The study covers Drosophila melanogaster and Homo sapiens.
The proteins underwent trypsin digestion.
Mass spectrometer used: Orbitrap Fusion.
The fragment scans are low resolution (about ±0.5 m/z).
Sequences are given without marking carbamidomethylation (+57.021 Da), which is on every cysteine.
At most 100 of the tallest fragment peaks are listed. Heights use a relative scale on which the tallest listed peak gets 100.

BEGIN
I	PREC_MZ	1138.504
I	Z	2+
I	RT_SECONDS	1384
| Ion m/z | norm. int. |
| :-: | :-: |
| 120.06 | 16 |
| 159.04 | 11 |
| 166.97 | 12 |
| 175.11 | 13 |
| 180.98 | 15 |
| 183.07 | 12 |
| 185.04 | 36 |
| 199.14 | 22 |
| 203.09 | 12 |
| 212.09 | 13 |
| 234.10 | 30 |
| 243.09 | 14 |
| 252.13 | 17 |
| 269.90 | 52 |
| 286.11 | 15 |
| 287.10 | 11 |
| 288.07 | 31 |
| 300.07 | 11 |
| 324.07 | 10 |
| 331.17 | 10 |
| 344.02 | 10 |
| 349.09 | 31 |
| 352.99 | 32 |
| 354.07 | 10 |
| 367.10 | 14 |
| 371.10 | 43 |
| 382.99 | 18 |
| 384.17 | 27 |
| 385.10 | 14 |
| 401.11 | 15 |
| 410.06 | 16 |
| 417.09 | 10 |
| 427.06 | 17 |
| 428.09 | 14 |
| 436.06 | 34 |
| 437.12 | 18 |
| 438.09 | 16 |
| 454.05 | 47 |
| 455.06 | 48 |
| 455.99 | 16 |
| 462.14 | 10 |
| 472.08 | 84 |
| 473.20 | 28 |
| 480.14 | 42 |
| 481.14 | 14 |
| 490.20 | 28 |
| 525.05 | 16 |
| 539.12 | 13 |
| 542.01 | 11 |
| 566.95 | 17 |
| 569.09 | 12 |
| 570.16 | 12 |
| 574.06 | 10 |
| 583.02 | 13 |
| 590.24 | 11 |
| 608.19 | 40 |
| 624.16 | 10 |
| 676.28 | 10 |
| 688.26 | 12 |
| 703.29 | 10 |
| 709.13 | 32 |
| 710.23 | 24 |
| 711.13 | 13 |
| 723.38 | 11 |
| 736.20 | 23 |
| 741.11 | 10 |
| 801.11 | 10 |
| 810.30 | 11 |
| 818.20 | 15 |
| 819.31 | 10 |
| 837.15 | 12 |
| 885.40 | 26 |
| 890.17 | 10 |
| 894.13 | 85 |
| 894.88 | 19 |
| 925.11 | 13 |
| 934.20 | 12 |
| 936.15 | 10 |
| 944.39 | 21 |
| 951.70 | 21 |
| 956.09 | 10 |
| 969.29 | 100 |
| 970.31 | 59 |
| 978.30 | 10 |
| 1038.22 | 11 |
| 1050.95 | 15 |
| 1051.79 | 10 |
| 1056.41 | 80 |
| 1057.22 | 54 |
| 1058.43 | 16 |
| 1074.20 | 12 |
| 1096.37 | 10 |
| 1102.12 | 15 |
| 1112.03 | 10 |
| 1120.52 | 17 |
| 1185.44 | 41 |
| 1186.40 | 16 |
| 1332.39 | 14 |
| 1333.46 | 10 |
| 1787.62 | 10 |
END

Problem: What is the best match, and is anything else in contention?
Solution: ADTTTPTANAFESPYTQMDSK 99%

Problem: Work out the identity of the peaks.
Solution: 234.10 = y2 +SK, 349.09 = y3 +D, 480.14 = y4 +M, 608.19 = y5 +Q, 709.13 = y6 +T, 969.29 = y8 +PY, 1056.41 = y9 +S, 1185.44 = y10 +E, 1332.39 = y11 +F, 894.13 = y16++, 288.07 = b3 +ADT, 490.20 = b5 +TT, 688.26 = b7 +PT, 944.39 = b10 +ANA, 590.24 = y5-H2O, 371.10 = b4-H2O, 472.08 = b5-H2O, 159.04 = a2, 462.14 = a5 or y4-H2O, 120.06 = imm. F, 473.20 = b5-H2O iso1, 481.14 = y4 iso1, 970.31 = y8 iso1, 1057.22 = y9 iso1, 1186.40 = y10 iso1, 1333.46 = y11 iso1

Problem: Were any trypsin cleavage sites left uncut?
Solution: No site was missed.